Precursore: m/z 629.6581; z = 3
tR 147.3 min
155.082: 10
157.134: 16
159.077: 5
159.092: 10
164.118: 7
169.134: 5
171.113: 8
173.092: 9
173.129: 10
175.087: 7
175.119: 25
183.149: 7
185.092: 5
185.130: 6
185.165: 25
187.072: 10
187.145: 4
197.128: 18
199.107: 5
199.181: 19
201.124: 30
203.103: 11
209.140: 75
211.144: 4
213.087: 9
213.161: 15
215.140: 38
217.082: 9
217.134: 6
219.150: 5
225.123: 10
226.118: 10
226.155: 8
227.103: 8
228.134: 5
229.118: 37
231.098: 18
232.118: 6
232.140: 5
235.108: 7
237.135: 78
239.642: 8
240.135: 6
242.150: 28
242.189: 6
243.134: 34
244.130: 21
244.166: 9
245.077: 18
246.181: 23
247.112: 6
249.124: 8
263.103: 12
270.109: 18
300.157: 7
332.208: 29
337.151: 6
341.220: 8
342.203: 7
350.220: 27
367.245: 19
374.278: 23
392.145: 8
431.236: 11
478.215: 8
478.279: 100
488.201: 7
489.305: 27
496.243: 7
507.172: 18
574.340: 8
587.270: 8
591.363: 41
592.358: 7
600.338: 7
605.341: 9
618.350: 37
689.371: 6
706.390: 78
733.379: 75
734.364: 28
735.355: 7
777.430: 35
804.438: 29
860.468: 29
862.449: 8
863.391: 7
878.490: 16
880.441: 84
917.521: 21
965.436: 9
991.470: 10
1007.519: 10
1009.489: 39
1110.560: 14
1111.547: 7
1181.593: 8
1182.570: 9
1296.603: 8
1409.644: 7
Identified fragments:
* 155.082 = AT-H2O internal
* 159.077 = DA-CO internal
* 173.092 = AT internal
* 185.165 = VL-CO internal
* 187.072 = DA internal
* 201.124 = LD-CO internal
* 203.103 = TE-CO internal
* 209.140 = a2
* 213.087 = TE-H2O internal
* 213.161 = VL internal
* 217.082 = DE-CO internal
* 229.118 = LD internal
* 231.098 = TE internal
* 235.108 = FD-CO internal
* 237.135 = b2
* 239.642 = b4++
* 242.150 = LQ internal
* 244.130 = DK internal
* 245.077 = DE internal
* 246.181 = y2
* 263.103 = FD internal
* 300.157 = LDA internal
* 332.208 = b3-H2O
* 341.220 = VLQ internal
* 350.220 = b3
* 374.278 = y3
* 392.145 = EFD internal
* 478.279 = b4
* 488.201 = DEDK internal
* 489.305 = y4
* 496.243 = y8-H2O++
* 507.172 = FDED internal
* 574.340 = b5-NH3
* 591.363 = b5
* 600.338 = y5-H2O
* 618.350 = y5
* 689.371 = b6-NH3
* 706.390 = b6
* 733.379 = y6
* 777.430 = b7
* 860.468 = b8-H2O
* 880.441 = y7
* 991.470 = y8-H2O
* 1007.519 = b9
* 1009.489 = y8
* 1296.603 = y11
Candidate sequences: {"HVLQLDATEFDEDKVK": "secure"}
Modifications: none | Elemental formula: C83H131N21O29 | Precursor error: +5.5 ppm | Share of listed intensity explained: 67% | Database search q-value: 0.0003 | From protein: Uncharacterized protein (THAPSDRAFT_22483, B8C0M3) | Protein positions: 844-859 | Neutral mass: 1885.952 Da | Order taken from the database: H1-V2, V15-K16

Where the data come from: Sample conditions: organism: Thalassiosira pseudonana; strain: CCMP1335; material: whole cells; treatment: cobalt added (no zinc); time: log phase; medium: EDTA-buffered trace metal seawater medium. Proteolysis was carried out with trypsin. The mass spectrometer used for acquisition was Q Exactive.